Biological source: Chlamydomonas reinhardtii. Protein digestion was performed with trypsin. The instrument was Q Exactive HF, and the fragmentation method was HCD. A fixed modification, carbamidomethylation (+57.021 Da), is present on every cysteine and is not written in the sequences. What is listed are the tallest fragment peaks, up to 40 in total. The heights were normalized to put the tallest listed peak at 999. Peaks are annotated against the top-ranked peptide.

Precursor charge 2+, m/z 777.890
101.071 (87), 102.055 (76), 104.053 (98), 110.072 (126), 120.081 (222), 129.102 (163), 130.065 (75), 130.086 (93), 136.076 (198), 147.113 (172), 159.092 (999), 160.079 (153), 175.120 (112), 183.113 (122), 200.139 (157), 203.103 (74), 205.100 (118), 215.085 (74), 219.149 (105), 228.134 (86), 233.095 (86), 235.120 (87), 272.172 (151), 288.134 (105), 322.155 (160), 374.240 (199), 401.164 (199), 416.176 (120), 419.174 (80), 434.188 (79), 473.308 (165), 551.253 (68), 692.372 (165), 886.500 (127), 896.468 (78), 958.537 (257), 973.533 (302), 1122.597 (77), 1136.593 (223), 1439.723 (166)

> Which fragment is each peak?
- y1 +K, 147.113
- y3 +NL, 374.240
- y4 +V, 473.308
- y8, 886.500
- y9 +S, 973.533
- y10 +Y, 1136.593
- b2 +MT, 233.095
- b3 +W, 419.174
- y1-18, 129.102
- y1-17, 130.086
- b2-18, 215.085
- b3-18, 401.164
- a2, 205.100
- internal NL-28, 200.139
- internal NL, 228.134
- internal TW, 288.134
- Q immonium, 101.071
- E immonium, 102.055
- M immonium, 104.053
- Y immonium, 136.076
- W immonium, 159.092

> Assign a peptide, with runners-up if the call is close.
1. MTWYSGQEVVNLK, 90%

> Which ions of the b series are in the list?
b2 and b3.

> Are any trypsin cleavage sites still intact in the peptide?
The peptide contains none.